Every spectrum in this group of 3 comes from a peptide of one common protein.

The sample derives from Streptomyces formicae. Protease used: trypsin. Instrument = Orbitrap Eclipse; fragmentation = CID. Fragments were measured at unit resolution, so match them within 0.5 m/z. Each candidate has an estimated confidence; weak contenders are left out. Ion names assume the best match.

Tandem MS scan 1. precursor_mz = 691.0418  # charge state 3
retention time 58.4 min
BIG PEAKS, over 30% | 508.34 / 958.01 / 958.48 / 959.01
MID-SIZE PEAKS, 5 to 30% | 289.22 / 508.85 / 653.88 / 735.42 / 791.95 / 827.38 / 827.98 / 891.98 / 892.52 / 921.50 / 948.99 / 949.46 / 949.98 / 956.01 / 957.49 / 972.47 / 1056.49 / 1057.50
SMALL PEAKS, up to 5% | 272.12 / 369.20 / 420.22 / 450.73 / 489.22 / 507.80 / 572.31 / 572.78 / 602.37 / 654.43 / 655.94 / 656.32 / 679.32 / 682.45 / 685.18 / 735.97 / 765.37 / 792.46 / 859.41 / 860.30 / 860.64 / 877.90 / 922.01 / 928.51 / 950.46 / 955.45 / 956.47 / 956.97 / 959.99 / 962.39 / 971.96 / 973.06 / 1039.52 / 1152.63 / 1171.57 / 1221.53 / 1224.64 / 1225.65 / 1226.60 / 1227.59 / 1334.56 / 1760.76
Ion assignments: y(2) +NR at 289.22 | y(4) +AE at 489.22 | y(5) +L at 602.37 | y(6) +Y at 765.37 | y(7) +Y at 928.51 | y(8) +Q at 1056.49 | y(9) +D at 1171.57 | y(10) +Y at 1334.56 | b(1)²⁺ +[TMTpro]-K[TMTpro] at 369.20 | b(3)²⁺ +YD at 508.34 | b(4)²⁺ +Q at 572.31 | b(5)²⁺ +Y at 653.88 | b(6)²⁺ +Y at 735.42 | b(7)²⁺ +L at 791.95 | b(8)²⁺ +A at 827.38 | b(9)²⁺ +E at 891.98 | b(10)²⁺ +N at 949.46 | y(8)-NH3 at 1039.52 | prec-H2O³⁺ at 685.18 | y(8) M+1 at 1057.50
Match: [TMTpro]-K[TMTpro]YDQYYLAENR (99%)

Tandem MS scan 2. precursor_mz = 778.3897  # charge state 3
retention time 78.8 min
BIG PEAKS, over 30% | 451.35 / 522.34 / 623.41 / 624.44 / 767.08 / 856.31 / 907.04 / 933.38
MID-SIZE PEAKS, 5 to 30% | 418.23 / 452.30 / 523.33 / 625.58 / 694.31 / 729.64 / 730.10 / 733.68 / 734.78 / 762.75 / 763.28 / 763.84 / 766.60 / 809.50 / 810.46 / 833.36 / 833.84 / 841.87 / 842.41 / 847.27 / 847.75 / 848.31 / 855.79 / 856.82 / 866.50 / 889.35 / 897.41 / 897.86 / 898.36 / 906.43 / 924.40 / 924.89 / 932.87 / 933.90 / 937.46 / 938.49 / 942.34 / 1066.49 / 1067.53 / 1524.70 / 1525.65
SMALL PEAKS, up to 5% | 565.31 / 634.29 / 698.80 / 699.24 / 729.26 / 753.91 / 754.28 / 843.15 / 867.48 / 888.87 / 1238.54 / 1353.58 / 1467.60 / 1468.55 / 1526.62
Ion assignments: y(1) +K[TMTpro] at 451.35 | y(2) +A at 522.34 | y(3) +T at 623.41 | y(4) +W at 809.50 | y(5) +G at 866.50 | y(9)²⁺ at 634.29 | y(10)²⁺ +E at 698.80 | b(1) +[TMTpro]-L at 418.23 | b(2) +F at 565.31 | b(3) +E at 694.31 | b(6) +DGA at 937.46 | b(7) +E at 1066.49 | b(9) +GD at 1238.54 | b(10) +D at 1353.58 | b(13)²⁺ +NGW at 856.31 | b(14)²⁺ +T at 906.43 | b(14)-H2O²⁺ at 897.41 | b(15)-H2O²⁺ at 933.38 | b(12)²⁺ or y(12)²⁺ at 762.75 | y(12) or b(12) at 1524.70 | y(1) M+1 at 452.30 | y(2) M+1 at 523.33 | y(3) M+1 at 624.44 | y(4) M+1 at 810.46 | y(5) M+1 at 867.48 | b(6) M+1 at 938.49 | b(7) M+1 at 1067.53
Match: [TMTpro]-LFEDGAEGDDNGWTAK[TMTpro] (99%)

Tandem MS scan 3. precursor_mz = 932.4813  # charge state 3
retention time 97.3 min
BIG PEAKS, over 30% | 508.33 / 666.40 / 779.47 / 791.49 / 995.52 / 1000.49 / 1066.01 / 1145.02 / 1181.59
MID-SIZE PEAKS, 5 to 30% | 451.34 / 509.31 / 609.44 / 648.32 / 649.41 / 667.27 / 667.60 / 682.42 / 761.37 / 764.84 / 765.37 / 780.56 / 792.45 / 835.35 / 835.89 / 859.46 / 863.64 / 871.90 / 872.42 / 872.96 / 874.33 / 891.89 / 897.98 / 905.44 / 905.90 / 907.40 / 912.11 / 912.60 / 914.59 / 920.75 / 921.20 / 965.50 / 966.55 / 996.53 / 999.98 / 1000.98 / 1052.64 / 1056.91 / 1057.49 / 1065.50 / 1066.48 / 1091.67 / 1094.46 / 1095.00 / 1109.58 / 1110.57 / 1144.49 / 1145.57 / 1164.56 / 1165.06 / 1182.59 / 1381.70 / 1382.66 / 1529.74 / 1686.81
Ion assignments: y(1) +K[TMTpro] at 451.34 | y(2) +G at 508.33 | y(3) +T at 609.44 | y(4) +G at 666.40 | y(5) +L at 779.47 | y(6) +W at 965.50 | y(8) +GS at 1109.58 | b(5) at 791.49 | b(7) +GF at 995.52 | b(8) +W at 1181.59 | b(10) +SL at 1381.70 | b(11)²⁺ +M[Oxidation] at 765.37 | b(13) +SA at 1686.81 | b(14)²⁺ +G at 872.42 | b(17)²⁺ +SWL at 1066.01 | b(19)²⁺ +GT at 1145.02 | y(8)-H2O at 1091.67 | y(14)-H2O²⁺ at 891.89 | b(10)-H2O²⁺ at 682.42 | b(14)-H2O²⁺ at 863.64 | b(16)-H2O²⁺ at 999.98 | y(2) M+1 at 509.31 | y(4) M+1 at 667.27 | y(5) M+1 at 780.56 | b(5) M+1 at 792.45 | y(6) M+1 at 966.55 | b(7) M+1 at 996.53 | y(8) M+1 at 1110.57 | b(8) M+1 at 1182.59
Match: [TMTpro]-GENSVGFWSLM[Oxidation]SAGSWLGTGK[TMTpro] (99%)

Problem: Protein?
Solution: Putative secreted protease (KY5_3060c, A0A291Q939).

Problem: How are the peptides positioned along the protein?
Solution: GENSVGFWSLMSAGSWLGTGK (385-405), LFEDGAEGDDNGWTAK (605-620), KYDQYYLAENR (632-642).

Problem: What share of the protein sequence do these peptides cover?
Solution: They cover 48 of 803 residues (6%).